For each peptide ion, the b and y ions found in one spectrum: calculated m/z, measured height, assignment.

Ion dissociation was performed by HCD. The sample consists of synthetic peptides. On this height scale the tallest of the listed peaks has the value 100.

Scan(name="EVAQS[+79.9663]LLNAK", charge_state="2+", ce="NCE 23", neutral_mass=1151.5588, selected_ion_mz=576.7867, msms=[
    (147.113, 18, "y1"),
    (218.150, 26, "y2"),
    (229.118, 39, "b2"),
    (300.155, 9, "b3"),
    (332.193, 53, "y3"),
    (427.213, 34, "y7(2+)"),
    (428.214, 6, "b4"),
    (445.277, 29, "y4"),
    (462.731, 100, "y8(2+)"),
    (512.265, 10, "y9(2+)"),
    (558.361, 13, "y5"),
    (725.359, 56, "y6"),
    (821.380, 2, "b7"),
    (853.418, 12, "y7"),
    (924.455, 82, "y8"),
    (935.423, 3, "b8"),
    (1006.461, 4, "b9")
])

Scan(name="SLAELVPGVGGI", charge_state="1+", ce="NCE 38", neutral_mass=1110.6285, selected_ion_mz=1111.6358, msms=[
    (132.102, 6, "y1"),
    (189.123, 9, "y2"),
    (201.123, 31, "b2"),
    (246.145, 16, "y3"),
    (272.160, 38, "b3"),
    (345.213, 9, "y4"),
    (401.203, 49, "b4"),
    (402.235, 7, "y5"),
    (499.287, 100, "y6"),
    (514.287, 10, "b5"),
    (598.356, 4, "y7")
])

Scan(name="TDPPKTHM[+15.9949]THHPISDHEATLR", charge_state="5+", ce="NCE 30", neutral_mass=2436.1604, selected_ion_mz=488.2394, msms=[
    (175.119, 23, "y1"),
    (217.082, 69, "b2"),
    (288.203, 9, "y2"),
    (363.698, 29, "y6(2+)"),
    (380.200, 33, "y10(3+)"),
    (389.251, 22, "y3"),
    (425.886, 16, "y11(3+)"),
    (460.288, 72, "y4"),
    (464.728, 31, "y8(2+)"),
    (471.573, 3, "y12(3+)"),
    (505.255, 3, "y13(3+)"),
    (521.270, 18, "y9(2+)"),
    (554.267, 8, "y14(3+)"),
    (569.796, 100, "y10(2+)"),
    (589.330, 68, "y5"),
    (599.953, 4, "y15(3+)"),
    (633.636, 19, "y16(3+)"),
    (638.326, 21, "y11(2+)"),
    (676.334, 9, "y17(3+)"),
    (708.685, 24, "y18(3+)"),
    (726.389, 13, "y6"),
    (757.379, 4, "y13(2+)"),
    (928.448, 24, "y8"),
    (1138.585, 15, "y10")
])

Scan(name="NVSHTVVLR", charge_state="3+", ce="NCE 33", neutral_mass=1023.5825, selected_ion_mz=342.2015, msms=[
    (175.119, 100, "y1"),
    (288.203, 76, "y2"),
    (362.727, 8, "y6(2+)"),
    (387.271, 69, "y3"),
    (406.243, 12, "y7(2+)"),
    (486.340, 33, "y4"),
    (587.388, 73, "y5"),
    (724.446, 7, "y6")
])

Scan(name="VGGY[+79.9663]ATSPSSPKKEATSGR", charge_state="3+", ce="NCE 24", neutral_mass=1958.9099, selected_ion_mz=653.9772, msms=[
    (157.097, 11, "b2"),
    (214.119, 7, "b3"),
    (374.701, 1, "y7(2+)"),
    (420.220, 1, "y4"),
    (457.148, 17, "b4"),
    (487.275, 13, "y9(2+)"),
    (491.257, 4, "y5"),
    (528.185, 13, "b5"),
    (530.791, 5, "y10(2+)"),
    (574.307, 5, "y11(2+)"),
    (620.300, 5, "y6"),
    (622.833, 100, "y12(2+)"),
    (629.233, 9, "b6"),
    (666.349, 57, "y13(2+)"),
    (670.816, 4, "b13(2+)"),
    (716.265, 15, "b7"),
    (716.873, 41, "y14(2+)"),
    (735.337, 5, "b14(2+)"),
    (748.395, 1, "y7"),
    (752.392, 51, "y15(2+)"),
    (770.856, 1, "b15(2+)"),
    (864.896, 1, "b17(2+)"),
    (873.907, 16, "y16(2+)"),
    (902.417, 39, "y17(2+)"),
    (930.928, 71, "y18(2+)")
])

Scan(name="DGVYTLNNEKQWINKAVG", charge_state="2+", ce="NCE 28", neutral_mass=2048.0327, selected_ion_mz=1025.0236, msms=[
    (173.056, 7, "b2"),
    (272.124, 60, "b3"),
    (374.240, 22, "y4"),
    (435.187, 13, "b4"),
    (488.283, 36, "y5"),
    (536.235, 24, "b5"),
    (601.367, 13, "y6"),
    (649.319, 11, "b6"),
    (724.844, 4, "b12(2+)"),
    (757.410, 4, "y13(2+)"),
    (763.362, 4, "b7"),
    (781.386, 7, "b13(2+)"),
    (787.446, 16, "y7"),
    (807.934, 18, "y14(2+)"),
    (838.407, 4, "b14(2+)"),
    (889.465, 24, "y15(2+)"),
    (902.455, 9, "b15(2+)"),
    (937.973, 100, "b16(2+)"),
    (967.510, 27, "y17(2+)"),
    (987.508, 71, "b17(2+)"),
    (1006.448, 11, "b9"),
    (1043.600, 9, "y9"),
    (1134.543, 4, "b10"),
    (1172.642, 4, "y10"),
    (1262.601, 16, "b11"),
    (1286.685, 7, "y11"),
    (1400.728, 9, "y12"),
    (1448.680, 7, "b12"),
    (1561.765, 4, "b13")
])

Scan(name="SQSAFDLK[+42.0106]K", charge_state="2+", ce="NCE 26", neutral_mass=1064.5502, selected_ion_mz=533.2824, msms=[
    (147.113, 5, "y1"),
    (216.098, 55, "b2"),
    (303.130, 8, "b3"),
    (317.218, 7, "y2"),
    (374.167, 2, "b4"),
    (430.302, 6, "y3"),
    (489.766, 2, "y8(2+)"),
    (545.329, 10, "y4"),
    (692.398, 23, "y5"),
    (763.435, 20, "y6"),
    (850.467, 100, "y7")
])

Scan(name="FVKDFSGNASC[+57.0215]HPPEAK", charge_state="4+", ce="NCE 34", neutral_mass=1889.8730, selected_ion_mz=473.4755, msms=[
    (147.113, 19, "y1"),
    (218.150, 35, "y2"),
    (247.144, 9, "b2"),
    (271.153, 8, "y5(2+)"),
    (339.682, 9, "y6(2+)"),
    (347.193, 2, "y3"),
    (391.198, 5, "b7(2+)"),
    (419.697, 7, "y7(2+)"),
    (444.245, 21, "y4"),
    (448.219, 2, "b8(2+)"),
    (463.213, 16, "y8(2+)"),
    (490.266, 8, "b4"),
    (498.732, 17, "y9(2+)"),
    (541.298, 100, "y5"),
    (548.919, 4, "y15(3+)"),
    (555.753, 6, "y10(2+)"),
    (584.264, 13, "y11(2+)"),
    (627.780, 5, "y12(2+)"),
    (637.334, 5, "b5"),
    (678.357, 12, "y6"),
    (701.314, 4, "y13(2+)"),
    (724.366, 2, "b6"),
    (758.828, 5, "y14(2+)"),
    (781.388, 5, "b7"),
    (838.388, 5, "y7"),
    (895.431, 2, "b8"),
    (925.420, 8, "y8"),
    (996.457, 4, "y9")
])

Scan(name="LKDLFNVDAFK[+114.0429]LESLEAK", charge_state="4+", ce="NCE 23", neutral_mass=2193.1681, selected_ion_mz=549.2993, msms=[
    (147.113, 3, "y1"),
    (218.150, 8, "y2"),
    (242.186, 4, "b2"),
    (274.158, 3, "y5(2+)"),
    (309.186, 2, "b5(2+)"),
    (338.679, 1, "y6(2+)"),
    (347.193, 5, "y3"),
    (357.213, 2, "b3"),
    (366.208, 12, "b6(2+)"),
    (395.221, 3, "y7(2+)"),
    (415.742, 15, "b7(2+)"),
    (417.231, 1, "y10(3+)"),
    (455.573, 2, "y11(3+)"),
    (460.277, 5, "y4"),
    (469.254, 4, "b11(3+)"),
    (470.297, 4, "b4"),
    (473.256, 14, "b8(2+)"),
    (488.596, 6, "y12(3+)"),
    (506.949, 3, "b12(3+)"),
    (508.774, 3, "b9(2+)"),
    (516.290, 11, "y8(2+)"),
    (526.611, 4, "y13(3+)"),
    (547.309, 32, "y5"),
    (549.963, 11, "b13(3+)"),
    (575.633, 2, "y14(3+)"),
    (582.308, 2, "b10(2+)"),
    (589.824, 25, "y9(2+)"),
    (617.366, 9, "b5"),
    (625.343, 32, "y10(2+)"),
    (676.351, 23, "y6"),
    (682.856, 100, "y11(2+)"),
    (683.361, 67, "b17(3+)"),
    (694.369, 9, "y17(3+)"),
    (703.377, 11, "b11(2+)"),
    (731.409, 31, "b6"),
    (732.391, 36, "y12(2+)"),
    (759.919, 7, "b12(2+)"),
    (789.435, 24, "y7"),
    (824.441, 1, "b13(2+)"),
    (830.477, 5, "b7"),
    (862.946, 1, "y14(2+)"),
    (867.957, 2, "b14(2+)"),
    (945.504, 2, "b8"),
    (1016.541, 2, "b9"),
    (1031.573, 3, "y8")
])

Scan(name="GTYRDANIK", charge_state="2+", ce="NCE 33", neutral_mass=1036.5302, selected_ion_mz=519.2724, msms=[
    (147.113, 41, "y1"),
    (159.076, 4, "b2"),
    (260.197, 12, "y2"),
    (389.678, 2, "b7(2+)"),
    (440.238, 2, "y7(2+)"),
    (445.277, 5, "y4"),
    (593.268, 10, "b5"),
    (664.305, 10, "b6"),
    (778.348, 100, "b7"),
    (879.468, 4, "y7"),
    (891.432, 25, "b8")
])

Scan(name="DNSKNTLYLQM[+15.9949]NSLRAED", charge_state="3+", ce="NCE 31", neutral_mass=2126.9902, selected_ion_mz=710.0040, msms=[
    (134.045, 19, "y1"),
    (230.077, 23, "b2"),
    (317.109, 12, "b3"),
    (330.651, 10, "b6(2+)"),
    (334.124, 6, "y3"),
    (387.193, 19, "b7(2+)"),
    (445.204, 6, "b4"),
    (468.725, 10, "b8(2+)"),
    (490.226, 45, "y4"),
    (540.243, 9, "y9(2+)"),
    (559.247, 27, "b5"),
    (596.785, 10, "y10(2+)"),
    (603.310, 45, "y5"),
    (660.295, 44, "b6"),
    (662.814, 9, "b11(2+)"),
    (690.342, 53, "y6"),
    (773.379, 87, "b7"),
    (804.385, 100, "y7"),
    (906.451, 21, "y15(2+)"),
    (933.462, 19, "b16(2+)"),
    (936.442, 70, "b8"),
    (949.967, 10, "y16(2+)"),
    (951.420, 73, "y8"),
    (1049.526, 17, "b9"),
    (1079.479, 38, "y9"),
    (1192.563, 21, "y10")
])

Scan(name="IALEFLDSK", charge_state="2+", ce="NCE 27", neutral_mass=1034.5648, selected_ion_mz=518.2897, msms=[
    (147.113, 2, "y1"),
    (185.128, 100, "b2"),
    (234.145, 23, "y2"),
    (298.213, 12, "b3"),
    (349.172, 11, "y3"),
    (426.229, 18, "y7(2+)"),
    (427.255, 5, "b4"),
    (461.748, 1, "y8(2+)"),
    (462.256, 10, "y4"),
    (574.324, 2, "b5"),
    (609.324, 32, "y5"),
    (738.367, 33, "y6"),
    (851.451, 73, "y7"),
    (922.488, 40, "y8")
])

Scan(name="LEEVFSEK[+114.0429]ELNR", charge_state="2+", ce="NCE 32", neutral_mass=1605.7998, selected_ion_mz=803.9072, msms=[
    (175.119, 8, "y1"),
    (243.134, 62, "b2"),
    (289.162, 10, "y2"),
    (372.177, 59, "b3"),
    (402.246, 11, "y3"),
    (471.245, 10, "b4"),
    (495.254, 4, "y7(2+)"),
    (531.289, 15, "y4"),
    (568.788, 7, "y8(2+)"),
    (618.313, 4, "b5"),
    (682.844, 1, "y10(2+)"),
    (705.345, 1, "b6"),
    (747.365, 3, "y11(2+)"),
    (773.426, 25, "y5"),
    (834.388, 1, "b7"),
    (902.469, 21, "y6"),
    (989.501, 80, "y7"),
    (1136.569, 100, "y8"),
    (1235.638, 24, "y9"),
    (1364.680, 21, "y10"),
    (1493.723, 2, "y11")
])

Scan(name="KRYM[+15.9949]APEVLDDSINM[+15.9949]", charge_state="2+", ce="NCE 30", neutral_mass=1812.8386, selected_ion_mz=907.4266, msms=[
    (166.053, 59, "y1"),
    (280.096, 100, "y2"),
    (285.203, 6, "b2"),
    (393.180, 6, "y3"),
    (480.212, 6, "y4"),
    (496.255, 6, "b8(2+)"),
    (552.797, 6, "b9(2+)"),
    (595.302, 6, "b4"),
    (610.311, 6, "b10(2+)"),
    (666.339, 19, "b5"),
    (667.824, 22, "b11(2+)"),
    (711.340, 25, "b12(2+)"),
    (767.882, 16, "b13(2+)"),
    (824.904, 25, "b14(2+)"),
    (892.435, 9, "b7"),
    (991.503, 19, "b8"),
    (1104.587, 9, "b9"),
    (1219.614, 9, "b10"),
    (1421.673, 6, "b12")
])